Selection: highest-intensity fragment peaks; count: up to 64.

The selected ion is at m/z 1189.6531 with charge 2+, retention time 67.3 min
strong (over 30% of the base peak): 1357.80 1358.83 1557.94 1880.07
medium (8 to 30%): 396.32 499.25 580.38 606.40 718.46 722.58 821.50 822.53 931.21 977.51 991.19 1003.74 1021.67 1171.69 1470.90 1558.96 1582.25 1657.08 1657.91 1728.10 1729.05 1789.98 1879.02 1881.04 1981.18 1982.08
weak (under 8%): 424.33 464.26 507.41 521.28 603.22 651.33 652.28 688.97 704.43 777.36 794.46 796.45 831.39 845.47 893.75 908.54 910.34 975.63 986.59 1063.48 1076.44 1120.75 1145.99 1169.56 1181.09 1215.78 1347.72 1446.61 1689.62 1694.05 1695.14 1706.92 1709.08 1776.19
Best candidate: GINLPGVAVSIPALTEKDEADLR
ID confidence: high, 90%
Chemical formula: C104H176N28O35; Calculated mass: 2377.2853 Da; Mass error: +2.7 ppm; Precursor neutral mass: 2377.292 Da; Residues the ladder does not order: G1-L4, P5-V7, P12-T15, E16-K17, E19-R23
Fragment ions: 718.46: y6, 975.63: y8, 1357.80: y12, 1470.90: y13, 1557.94: y14, 1657.08: y15, 1728.10: y16, 1981.18: y19, 991.19: y19(2+), 722.58: b8, 821.50: b9, 908.54: b10, 1021.67: b11, 1776.19: b18, 1171.69: y10-H2O, 704.43: b8-H2O, 1003.74: b11-H2O, 1358.83: y12 13C, 1558.96: y14 13C, 1729.05: y16 13C, 1982.08: y19 13C

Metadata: The sample material stems from Cutibacterium granulosum DSM 20700. Digestion was done with trypsin. Instrument = Orbitrap Fusion Lumos; fragmentation = CID. Fragment masses are of low resolution, good to about 0.5 m/z.